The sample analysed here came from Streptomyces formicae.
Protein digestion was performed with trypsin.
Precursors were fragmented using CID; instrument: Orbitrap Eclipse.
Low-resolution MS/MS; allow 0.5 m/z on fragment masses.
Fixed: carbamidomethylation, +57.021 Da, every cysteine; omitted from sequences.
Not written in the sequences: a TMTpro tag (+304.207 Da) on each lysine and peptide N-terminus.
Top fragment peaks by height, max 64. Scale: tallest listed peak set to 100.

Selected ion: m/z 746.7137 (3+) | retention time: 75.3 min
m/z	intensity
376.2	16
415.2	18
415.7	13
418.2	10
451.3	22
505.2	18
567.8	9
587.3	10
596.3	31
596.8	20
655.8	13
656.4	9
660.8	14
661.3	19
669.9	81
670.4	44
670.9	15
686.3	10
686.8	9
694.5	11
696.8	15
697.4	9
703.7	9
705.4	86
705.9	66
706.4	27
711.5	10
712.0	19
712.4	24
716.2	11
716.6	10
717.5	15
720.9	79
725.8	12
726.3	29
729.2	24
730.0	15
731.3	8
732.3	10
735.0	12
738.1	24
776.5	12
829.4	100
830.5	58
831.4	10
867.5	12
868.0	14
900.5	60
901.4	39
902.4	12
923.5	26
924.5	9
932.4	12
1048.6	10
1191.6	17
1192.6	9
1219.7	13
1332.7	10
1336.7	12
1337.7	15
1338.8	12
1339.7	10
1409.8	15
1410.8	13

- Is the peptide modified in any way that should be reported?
  The answer is no.

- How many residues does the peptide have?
  The peptide has 19 residues.

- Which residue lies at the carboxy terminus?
  Arginine, i.e. R.

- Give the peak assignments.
  y3 at 376.2, y7²⁺ at 415.2, b1 at 418.2, y4 at 505.2, b9²⁺ at 567.8, b10-H2O²⁺ at 587.3, b10²⁺ at 596.3, b11-H2O²⁺ at 660.8, b11²⁺ at 669.9, y13-H2O²⁺ at 694.5, b12²⁺ at 705.4, y6 at 732.3, b5 at 776.5, y7 at 829.4, y7 iso1 at 830.5, y17²⁺ or b15²⁺ at 867.5, y8 at 900.5, y8 iso1 at 901.4, b16²⁺ at 932.4, b10 at 1191.6, b10 iso1 at 1192.6, b12 at 1409.8, b12 iso1 at 1410.8

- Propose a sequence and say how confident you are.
  LSTGLGDEGGFAPNLESNR
Chance of being right: 99%

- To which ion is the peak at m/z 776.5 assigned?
  The peak at m/z 776.5 is assigned to b5, which represents the first 5 residues (LSTGL), charge 1+.